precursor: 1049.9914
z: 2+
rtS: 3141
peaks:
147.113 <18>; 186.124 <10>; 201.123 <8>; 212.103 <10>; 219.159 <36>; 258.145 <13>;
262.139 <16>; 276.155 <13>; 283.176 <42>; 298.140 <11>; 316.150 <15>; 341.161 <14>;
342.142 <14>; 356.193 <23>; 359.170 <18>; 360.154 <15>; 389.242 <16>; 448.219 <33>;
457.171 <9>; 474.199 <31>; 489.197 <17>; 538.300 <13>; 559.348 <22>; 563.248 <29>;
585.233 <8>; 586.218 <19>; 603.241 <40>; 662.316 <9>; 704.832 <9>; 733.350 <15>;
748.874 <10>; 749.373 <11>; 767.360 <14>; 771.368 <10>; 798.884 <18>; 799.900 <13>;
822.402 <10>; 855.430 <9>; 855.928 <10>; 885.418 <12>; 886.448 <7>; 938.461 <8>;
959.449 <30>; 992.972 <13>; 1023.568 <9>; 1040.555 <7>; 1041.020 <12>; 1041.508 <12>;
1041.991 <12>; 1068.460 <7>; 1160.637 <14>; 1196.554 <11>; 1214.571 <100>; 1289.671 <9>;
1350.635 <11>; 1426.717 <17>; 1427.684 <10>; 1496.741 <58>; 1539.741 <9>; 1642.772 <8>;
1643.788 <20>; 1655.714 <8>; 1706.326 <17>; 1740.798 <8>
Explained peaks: y1 (147.113), y2 (262.139), y3 (448.219), y4 (563.248), y5 (662.316), y6 (733.350), y8 (959.449), y11 (1214.571), y14 (1496.741), y14^2 (748.874), y16 (1740.798), y18^2 (992.972), b2 (212.103), b3 (359.170), b4 (474.199), b5 (603.241), b8 (885.418), y11-18 (1196.554), b3-18 (341.161), b3-17 (342.142), b4-17 (457.171), b5-18 (585.233), b5-17 (586.218), int GK (186.124), int PGK (283.176), int PEA (298.140), int PFD (360.154), int PFDE (489.197), int PGKPGT (538.300), y14^2 isotope (749.373)
Match: NPFDEPGKPGTPEAVDWDK [0.99]
PTMs: none | Theoretical neutral mass: 2097.9643 Da | Explained intensity: 60% | Cleavages seen: 13 of 18 | Source protein: Bent, isoform F (bt, D1YSG0) | Residues: 4280-4298 | Species: Drosophila melanogaster | Order taken from the database: P6-K8, P9-T11, P12-E13
Probably mixed in: LSDLATAHEHTSYIGLLEK (2+), giving b2 (201.123), y2 (276.155), b3 (316.150), y3 (389.242), y5 (559.348), b9 (938.461), y9 (1023.568), y10 (1160.637), y11 (1289.671), b14 (1539.741)

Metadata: The sample is from Drosophila melanogaster. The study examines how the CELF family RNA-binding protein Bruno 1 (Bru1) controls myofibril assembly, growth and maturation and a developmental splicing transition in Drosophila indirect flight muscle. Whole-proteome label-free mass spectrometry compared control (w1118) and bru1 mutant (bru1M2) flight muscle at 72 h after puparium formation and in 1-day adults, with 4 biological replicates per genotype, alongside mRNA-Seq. Sample details: material: flight muscle. Digested with trypsin. Spectra were recorded on Q Exactive HF using HCD fragmentation.